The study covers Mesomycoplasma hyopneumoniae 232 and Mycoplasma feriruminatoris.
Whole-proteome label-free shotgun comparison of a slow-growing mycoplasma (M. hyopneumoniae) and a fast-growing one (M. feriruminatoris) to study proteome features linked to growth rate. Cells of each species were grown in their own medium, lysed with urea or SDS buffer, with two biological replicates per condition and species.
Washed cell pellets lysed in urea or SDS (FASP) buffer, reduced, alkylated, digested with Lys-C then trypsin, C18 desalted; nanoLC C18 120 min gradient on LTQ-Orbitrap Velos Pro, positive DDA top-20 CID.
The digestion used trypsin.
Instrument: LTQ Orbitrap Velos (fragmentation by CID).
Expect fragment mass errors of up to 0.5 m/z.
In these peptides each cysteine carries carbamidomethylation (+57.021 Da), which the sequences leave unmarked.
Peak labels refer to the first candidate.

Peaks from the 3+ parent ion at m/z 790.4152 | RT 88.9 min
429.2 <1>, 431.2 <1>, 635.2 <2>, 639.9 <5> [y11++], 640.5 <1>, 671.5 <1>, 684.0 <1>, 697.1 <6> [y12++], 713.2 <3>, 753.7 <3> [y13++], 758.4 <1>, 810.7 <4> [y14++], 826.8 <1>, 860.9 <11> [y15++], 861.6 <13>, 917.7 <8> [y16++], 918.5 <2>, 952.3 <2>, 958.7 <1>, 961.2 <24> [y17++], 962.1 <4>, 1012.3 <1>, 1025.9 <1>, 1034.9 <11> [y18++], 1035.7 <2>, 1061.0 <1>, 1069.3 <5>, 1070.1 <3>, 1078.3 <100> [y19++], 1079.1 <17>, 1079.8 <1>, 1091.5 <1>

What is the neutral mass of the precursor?
The value is 2368.224 Da, the product of (m/z − 1.00728) and 3.

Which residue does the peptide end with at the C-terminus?
It is lysine (K).

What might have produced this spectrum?
TISFSLTNLNPGDKYEIESLK
Estimated confidence: 99%

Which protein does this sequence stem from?
DUF1410 domain-containing protein (mhp446, Q600K9, Mesomycoplasma hyopneumoniae), residues 1319 to 1339.

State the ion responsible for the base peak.
m/z 1078.3 corresponds to y19++, i.e. the last 19 residues (SFSLTNLNPGDKYEIESLK), charge 2+.